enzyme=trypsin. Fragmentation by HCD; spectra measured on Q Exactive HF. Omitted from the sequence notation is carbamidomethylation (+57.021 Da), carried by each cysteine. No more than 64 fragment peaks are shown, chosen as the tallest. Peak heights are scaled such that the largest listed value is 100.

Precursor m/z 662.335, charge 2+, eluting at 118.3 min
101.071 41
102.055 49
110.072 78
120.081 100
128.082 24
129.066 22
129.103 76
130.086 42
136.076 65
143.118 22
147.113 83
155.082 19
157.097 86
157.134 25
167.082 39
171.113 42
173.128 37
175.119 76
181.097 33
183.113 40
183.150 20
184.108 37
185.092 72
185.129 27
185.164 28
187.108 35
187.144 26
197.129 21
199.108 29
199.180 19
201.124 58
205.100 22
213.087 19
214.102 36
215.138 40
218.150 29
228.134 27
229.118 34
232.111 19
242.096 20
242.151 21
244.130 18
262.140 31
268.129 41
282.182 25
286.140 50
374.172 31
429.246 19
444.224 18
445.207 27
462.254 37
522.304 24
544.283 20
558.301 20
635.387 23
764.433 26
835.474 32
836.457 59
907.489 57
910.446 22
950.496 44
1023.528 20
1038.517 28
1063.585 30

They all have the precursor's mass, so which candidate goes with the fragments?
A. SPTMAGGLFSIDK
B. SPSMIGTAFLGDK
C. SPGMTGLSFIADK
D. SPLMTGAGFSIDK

Result: A, SPTMAGGLFSIDK.

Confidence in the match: almost certain
Explained peaks: 120.081 imm(F), 129.103 y1-H2O, 130.086 y1-NH3, 147.113 y1, 157.097 a2, 167.082 b2-H2O, 185.092 b2, 228.134 internal-GGL, 244.130 y2-H2O, 262.140 y2, 268.129 b3-H2O, 286.140 b3, 462.254 y4, 836.457 y8, 907.489 y9